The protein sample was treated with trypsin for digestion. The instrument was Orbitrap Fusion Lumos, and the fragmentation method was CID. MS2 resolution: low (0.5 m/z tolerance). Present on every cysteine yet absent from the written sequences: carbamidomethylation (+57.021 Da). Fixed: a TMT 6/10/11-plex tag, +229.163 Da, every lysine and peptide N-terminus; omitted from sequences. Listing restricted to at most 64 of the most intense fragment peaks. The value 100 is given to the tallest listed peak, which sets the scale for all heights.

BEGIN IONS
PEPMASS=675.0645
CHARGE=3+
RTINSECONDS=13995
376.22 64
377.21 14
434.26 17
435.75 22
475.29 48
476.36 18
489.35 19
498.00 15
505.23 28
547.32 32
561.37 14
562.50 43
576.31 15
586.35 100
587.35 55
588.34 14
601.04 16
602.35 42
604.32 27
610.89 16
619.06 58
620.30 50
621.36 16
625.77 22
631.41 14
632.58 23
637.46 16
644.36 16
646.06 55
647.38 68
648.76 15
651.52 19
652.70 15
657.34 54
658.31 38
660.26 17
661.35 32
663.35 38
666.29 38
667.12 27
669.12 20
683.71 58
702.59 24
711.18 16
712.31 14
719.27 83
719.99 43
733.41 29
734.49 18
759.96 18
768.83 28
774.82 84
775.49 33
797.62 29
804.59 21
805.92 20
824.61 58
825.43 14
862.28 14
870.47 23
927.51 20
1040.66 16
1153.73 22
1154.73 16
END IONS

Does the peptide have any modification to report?
Modifications to report: none.

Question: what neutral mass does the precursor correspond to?
2022.172 Da, where the mass equals 3 times (m/z − 1.00728).

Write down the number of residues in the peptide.
Its length is 13 residues.

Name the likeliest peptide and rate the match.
{"INEVLELLHLDEK": "99%"}

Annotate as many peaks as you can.
  376.22 y1
  377.21 y1 isotope
  435.75 y5²⁺
  505.23 y2
  586.35 b3
  620.30 y3
  621.36 y3 isotope
  646.06 b9²⁺
  669.12 prec-H2O³⁺
  702.59 b10²⁺
  719.27 y10²⁺
  733.41 y4
  734.49 y4 isotope
  759.96 b11²⁺
  824.61 b12²⁺
  870.47 y5
  927.51 b6
  1040.66 b7
  1153.73 b8
  1154.73 b8 isotope

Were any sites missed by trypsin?
No site was missed.

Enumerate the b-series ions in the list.
b3, b6, b7, b8, b9, b10, b11 and b12.